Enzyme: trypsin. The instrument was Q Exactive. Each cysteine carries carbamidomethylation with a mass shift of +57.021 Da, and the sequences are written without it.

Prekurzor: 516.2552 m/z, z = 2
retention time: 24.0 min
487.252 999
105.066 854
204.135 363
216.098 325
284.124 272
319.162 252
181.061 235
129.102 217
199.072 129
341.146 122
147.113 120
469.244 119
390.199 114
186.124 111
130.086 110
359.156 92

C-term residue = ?
Lysine, i.e. K.

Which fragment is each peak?
* 129.102 = y1-H2O
* 130.086 = y1-NH3
* 147.113 = y1
* 186.124 = y2-H2O
* 199.072 = b2-NH3
* 204.135 = y2
* 216.098 = b2
* 284.124 = PAD internal
* 319.162 = y3
* 341.146 = PADG internal
* 390.199 = y4
* 469.244 = y5-H2O
* 487.252 = y5

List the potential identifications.
1. SQDTIPADGK	0.99

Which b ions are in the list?
b2.

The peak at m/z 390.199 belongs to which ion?
m/z 390.199 corresponds to y4, i.e. the last 4 residues (ADGK), charge 1+.

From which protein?
Calpastatin (CAST, A0A3Q2LD09), residues 171 to 180.